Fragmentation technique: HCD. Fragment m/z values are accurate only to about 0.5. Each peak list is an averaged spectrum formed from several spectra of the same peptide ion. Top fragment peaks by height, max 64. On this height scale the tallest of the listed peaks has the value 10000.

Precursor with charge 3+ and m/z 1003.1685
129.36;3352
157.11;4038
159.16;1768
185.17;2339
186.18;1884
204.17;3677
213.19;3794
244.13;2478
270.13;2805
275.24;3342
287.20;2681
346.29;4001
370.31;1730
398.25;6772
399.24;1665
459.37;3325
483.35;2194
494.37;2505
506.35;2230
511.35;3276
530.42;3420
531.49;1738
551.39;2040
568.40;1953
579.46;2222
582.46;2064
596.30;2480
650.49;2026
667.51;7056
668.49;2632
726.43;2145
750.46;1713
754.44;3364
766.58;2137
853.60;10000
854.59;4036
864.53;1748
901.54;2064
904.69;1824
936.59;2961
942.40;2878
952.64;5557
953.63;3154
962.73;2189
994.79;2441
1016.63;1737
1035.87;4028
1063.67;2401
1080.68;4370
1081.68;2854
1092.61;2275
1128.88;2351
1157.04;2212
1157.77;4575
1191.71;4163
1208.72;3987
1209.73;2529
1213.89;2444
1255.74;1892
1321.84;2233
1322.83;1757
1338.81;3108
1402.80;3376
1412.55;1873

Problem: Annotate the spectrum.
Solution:
a2 157.11
immonium W 159.16
b2 185.17
y2 204.17
y3 275.24
y4 346.29
y5 459.37
y6 530.42
b6 582.46
y7-NH3 650.49
y7 667.51
y7 13C 668.49
y8 766.58
y9 853.60
y9 13C 854.59
y17²⁺ 904.69
y10 952.64
y10 13C 953.63
y19²⁺ 1035.87
y11-NH3 1063.67
y11 1080.68
y11 13C 1081.68
y20²⁺ 1128.88
y21²⁺ 1157.04
y12-NH3 1191.71
y12 1208.72
y12 13C 1209.73
y22²⁺ 1213.89
y13 1321.84
y13 13C 1322.83
b26²⁺ 1402.80
y26²⁺ 1412.55

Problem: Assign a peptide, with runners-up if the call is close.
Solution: ALPDGQLGWFDENDQLQQVSVHALAAGK, 0.99

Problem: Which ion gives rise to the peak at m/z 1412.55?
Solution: m/z 1412.55 is labelled y26²⁺, which refers to the last 26 residues (PDGQLGWFDENDQLQQVSVHALAAGK), charge 2+.

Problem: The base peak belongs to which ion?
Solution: The identity of the m/z 853.60 peak is y9: the last 9 residues (SVHALAAGK), charge 1+.